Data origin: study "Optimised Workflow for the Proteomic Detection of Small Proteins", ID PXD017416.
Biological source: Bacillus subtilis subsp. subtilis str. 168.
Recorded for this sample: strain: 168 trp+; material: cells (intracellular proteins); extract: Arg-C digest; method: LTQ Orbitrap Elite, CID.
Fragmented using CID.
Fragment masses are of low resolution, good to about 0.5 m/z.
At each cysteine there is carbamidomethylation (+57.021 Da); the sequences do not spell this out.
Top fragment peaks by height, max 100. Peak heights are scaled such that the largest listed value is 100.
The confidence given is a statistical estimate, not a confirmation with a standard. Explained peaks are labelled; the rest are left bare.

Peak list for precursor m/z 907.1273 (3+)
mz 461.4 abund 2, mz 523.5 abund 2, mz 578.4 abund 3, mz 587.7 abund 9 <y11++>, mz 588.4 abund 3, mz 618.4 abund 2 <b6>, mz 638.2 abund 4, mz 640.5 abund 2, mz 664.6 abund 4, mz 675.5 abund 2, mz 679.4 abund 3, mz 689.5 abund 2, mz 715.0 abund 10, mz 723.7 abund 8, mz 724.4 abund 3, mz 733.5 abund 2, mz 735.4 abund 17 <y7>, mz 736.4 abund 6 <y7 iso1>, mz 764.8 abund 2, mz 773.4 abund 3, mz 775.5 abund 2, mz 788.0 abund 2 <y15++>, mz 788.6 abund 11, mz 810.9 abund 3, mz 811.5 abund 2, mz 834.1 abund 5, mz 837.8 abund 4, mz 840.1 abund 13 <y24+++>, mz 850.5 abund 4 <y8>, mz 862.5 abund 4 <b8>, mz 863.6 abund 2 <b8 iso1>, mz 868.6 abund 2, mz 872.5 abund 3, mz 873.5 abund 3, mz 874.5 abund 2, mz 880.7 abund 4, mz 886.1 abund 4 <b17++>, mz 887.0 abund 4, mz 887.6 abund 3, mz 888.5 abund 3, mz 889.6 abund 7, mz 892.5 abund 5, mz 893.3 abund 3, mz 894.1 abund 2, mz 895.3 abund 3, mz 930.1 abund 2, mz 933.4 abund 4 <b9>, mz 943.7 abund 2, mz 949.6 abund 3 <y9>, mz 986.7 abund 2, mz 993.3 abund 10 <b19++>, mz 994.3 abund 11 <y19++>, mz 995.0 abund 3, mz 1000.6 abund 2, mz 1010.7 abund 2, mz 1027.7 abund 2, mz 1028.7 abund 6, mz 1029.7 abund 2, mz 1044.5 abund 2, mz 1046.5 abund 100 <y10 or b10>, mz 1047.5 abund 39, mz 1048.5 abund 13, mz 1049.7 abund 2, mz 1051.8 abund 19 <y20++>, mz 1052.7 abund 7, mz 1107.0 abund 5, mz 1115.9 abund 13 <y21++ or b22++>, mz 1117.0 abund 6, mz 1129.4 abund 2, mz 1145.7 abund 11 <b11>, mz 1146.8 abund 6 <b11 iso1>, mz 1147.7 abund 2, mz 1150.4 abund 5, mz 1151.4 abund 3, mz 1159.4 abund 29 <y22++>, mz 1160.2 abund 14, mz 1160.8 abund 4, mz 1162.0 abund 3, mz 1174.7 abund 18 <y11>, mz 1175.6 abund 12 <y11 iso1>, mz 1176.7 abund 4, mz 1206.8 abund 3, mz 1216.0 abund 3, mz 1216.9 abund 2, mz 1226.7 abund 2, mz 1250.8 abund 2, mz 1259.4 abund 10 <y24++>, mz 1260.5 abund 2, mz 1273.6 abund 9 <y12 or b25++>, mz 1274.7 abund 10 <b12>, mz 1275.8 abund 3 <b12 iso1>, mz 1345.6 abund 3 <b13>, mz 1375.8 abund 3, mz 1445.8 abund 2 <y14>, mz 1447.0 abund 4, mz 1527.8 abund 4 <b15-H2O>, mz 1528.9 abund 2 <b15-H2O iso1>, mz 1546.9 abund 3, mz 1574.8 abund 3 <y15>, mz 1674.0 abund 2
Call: TTSISKDEAIVEATVKPVDASSLSDR 90%
Mods: none
Calculated mass: 2718.3923 Da
Explained intensity: 55%
Bonds covered: 13 of 25
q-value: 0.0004
Source protein: Uncharacterized lipoprotein YcdA (ycdA, O34538)
Residues: 254-279
Order taken from the database: S3-I4, S5-K6, I10-V11, T14-V15, K16-P17, A20-R26